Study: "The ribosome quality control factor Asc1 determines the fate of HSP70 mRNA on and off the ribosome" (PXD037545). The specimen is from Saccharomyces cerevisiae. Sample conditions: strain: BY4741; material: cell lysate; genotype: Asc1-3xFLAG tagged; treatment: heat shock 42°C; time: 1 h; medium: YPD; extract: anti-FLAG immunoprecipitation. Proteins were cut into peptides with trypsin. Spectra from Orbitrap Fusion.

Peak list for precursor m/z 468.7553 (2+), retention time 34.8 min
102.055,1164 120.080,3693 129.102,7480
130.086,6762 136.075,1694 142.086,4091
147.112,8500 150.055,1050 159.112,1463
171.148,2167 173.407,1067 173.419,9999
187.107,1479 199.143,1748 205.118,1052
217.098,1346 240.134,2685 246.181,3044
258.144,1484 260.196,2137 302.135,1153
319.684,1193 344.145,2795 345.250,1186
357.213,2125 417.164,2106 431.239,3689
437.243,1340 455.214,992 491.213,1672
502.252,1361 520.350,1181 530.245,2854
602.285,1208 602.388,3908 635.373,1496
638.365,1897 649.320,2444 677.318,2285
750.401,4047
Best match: K[Carboxymethyl]DDLFIK
Posterior probability: 75%
Observed mass: 935.496 Da
Marked peaks: 147.112 = y1; 129.102 = y1-H2O; 130.086 = y1-NH3; 750.401 = y6; 120.080 = imm. F; 530.245 = b4; 344.145 = internal DDL; 649.320 = a5; 677.318 = b5; 260.196 = y2; 417.164 = b3; 491.213 = internal DDLF; 635.373 = y5; 159.112 = a1; 502.252 = a4; 520.350 = y4; 302.135 = b2